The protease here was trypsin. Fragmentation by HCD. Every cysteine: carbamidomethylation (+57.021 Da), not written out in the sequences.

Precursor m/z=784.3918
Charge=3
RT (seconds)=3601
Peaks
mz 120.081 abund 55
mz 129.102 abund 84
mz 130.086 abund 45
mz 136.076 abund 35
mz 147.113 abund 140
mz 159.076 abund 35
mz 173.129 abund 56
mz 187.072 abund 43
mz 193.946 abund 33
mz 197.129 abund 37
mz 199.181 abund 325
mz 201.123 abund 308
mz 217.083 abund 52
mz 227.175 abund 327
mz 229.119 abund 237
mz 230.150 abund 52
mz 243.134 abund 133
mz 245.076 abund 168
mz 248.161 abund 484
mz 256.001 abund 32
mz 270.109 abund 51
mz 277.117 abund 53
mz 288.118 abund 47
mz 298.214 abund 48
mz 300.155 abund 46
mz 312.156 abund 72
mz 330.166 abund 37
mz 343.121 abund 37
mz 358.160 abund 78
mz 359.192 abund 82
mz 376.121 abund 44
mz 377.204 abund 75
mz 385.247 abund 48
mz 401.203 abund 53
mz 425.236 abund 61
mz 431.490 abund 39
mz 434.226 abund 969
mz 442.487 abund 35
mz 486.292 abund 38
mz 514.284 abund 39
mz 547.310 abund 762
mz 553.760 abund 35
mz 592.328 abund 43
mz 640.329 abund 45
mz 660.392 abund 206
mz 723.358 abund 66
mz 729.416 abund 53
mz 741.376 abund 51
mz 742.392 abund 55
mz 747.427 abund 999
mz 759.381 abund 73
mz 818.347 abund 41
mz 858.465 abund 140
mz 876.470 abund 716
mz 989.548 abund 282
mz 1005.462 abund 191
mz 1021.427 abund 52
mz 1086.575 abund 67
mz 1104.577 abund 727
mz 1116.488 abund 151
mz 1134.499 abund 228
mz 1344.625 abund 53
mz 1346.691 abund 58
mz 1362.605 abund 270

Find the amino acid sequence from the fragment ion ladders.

Precursor neutral mass is 2350.154 Da (m/z 784.3918, charge state 3+).

The y series goes from the C-terminus, and its starting value is water plus a proton (19.018):
y1 147.113: +128.095 = K
y2 248.161: +101.048 = T
y3 377.204: +129.043 = E
y4 434.226: +57.022 = G
y5 547.310: +113.084 = L/I
y6 660.392: +113.082 = L/I
y7 747.427: +87.035 = S
y8 876.470: +129.043 = E
y9 989.548: +113.078 = L/I
y10 1104.577: +115.029 = D
y12 1346.691: +242.114 = maybe E + L/I, or N + Q; order not shown
MH+ - last y ion: 1004.47 = a gap that this step does not resolve

The b ladder begins at 1.007 (a proton) and is read from the N-terminus:
b2 227.175: +226.168 = tentatively L/I + L/I
b3 298.214: +71.039 = A
b4 385.247: +87.033 = S
b5 514.284: +129.037 = E
b? 759.381: +245.097 = maybe M + N; order not shown
b? 1005.462: +246.081 = maybe D + M; order not shown
b? 1134.499: +129.037 = E
b? 1362.605: +228.106 = maybe D + L/I, or E + V, or M + P; order not shown

b 1134.499 plus y 1104.577 differs from the neutral mass plus two protons by 113.09 = L/I

Combined: <226.168>ASE<245.097><246.081>ELDLESLLGETK. These steps give only the mass of each gap. L = Leu or Ile.

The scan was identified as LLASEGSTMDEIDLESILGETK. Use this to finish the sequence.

LL accounts for the 226.168 gap (calc. 226.168).
GST accounts for the 245.097 gap (calc. 245.101).
MD accounts for the 246.081 gap (calc. 246.067).
Total: 2350.146 Da calculated, 2350.154 Da from the precursor.

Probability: 0.99
Peak labels: y7 747.427; y4 434.226; y5 547.310; y10 1104.577; y8 876.470; y2 248.161; b2 227.175; a2 199.181; int(SI) 201.123; y9 989.548; b13 1362.605; int(ID) 229.119; b11 1134.499; y6 660.392; b10 1005.462; int(DE) 245.076; b11-H2O 1116.488; y1 147.113; y8-H2O 858.465; int(EI) 243.134; y1-H2O 129.102; y3-H2O 359.192; int(DEI) 358.160; y3 377.204; b8 759.381; int(LES-H2O) 312.156; y10-H2O 1086.575; y12 1346.691; int(SI-CO) 173.129; int(LASE) 401.203; y7-H2O 729.416; int(SE) 217.083; y2-H2O 230.150; int(ASE-H2O) 270.109; b8-H2O 741.376; b3 298.214; b4 385.247; int(ASE) 288.118; int(LGE) 300.155; b7-H2O 640.329; y1-NH3 130.086; int(EG) 187.072; b5 514.284; a5 486.292; int(LES) 330.166; int(AS) 159.076